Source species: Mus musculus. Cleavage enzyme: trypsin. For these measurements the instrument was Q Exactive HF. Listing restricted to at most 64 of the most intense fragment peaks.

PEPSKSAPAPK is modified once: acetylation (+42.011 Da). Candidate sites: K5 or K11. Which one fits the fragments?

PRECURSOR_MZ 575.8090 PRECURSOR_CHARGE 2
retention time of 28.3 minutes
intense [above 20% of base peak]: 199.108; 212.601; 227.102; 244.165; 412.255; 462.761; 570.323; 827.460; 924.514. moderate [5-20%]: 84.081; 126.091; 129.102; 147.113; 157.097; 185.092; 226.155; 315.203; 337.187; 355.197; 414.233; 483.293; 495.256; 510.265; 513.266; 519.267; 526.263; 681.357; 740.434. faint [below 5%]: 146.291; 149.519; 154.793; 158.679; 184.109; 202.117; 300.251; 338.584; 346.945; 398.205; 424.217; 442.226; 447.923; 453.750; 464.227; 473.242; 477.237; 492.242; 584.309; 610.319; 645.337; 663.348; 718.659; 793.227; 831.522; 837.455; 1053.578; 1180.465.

It is on K5, making the peptide PEPSK[+42.0106]SAPAPK. Modification at K5 explains y_2 at 244.165, y_4 at 412.255 and y_6 at 570.323; modification at K11 does not.

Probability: 0.99
Peak labels:
84.081  imm. K-NH3
126.091  imm. K(ac)-NH3
129.102  y_1-H2O
147.113  y_1
157.097  int PS-CO
185.092  int PS
199.108  a_2
226.155  y_2-H2O
227.102  b_2
244.165  y_2
315.203  y_3
337.187  int APAP
355.197  int PSK[+42.0106]
412.255  y_4
414.233  y_8++
442.226  int PSK[+42.0106]S
453.750  y_9-H2O++
462.761  y_9++
483.293  y_5
513.266  int PSK[+42.0106]SA
570.323  y_6
610.319  int PSK[+42.0106]SAP
740.434  y_7
827.460  y_8
924.514  y_9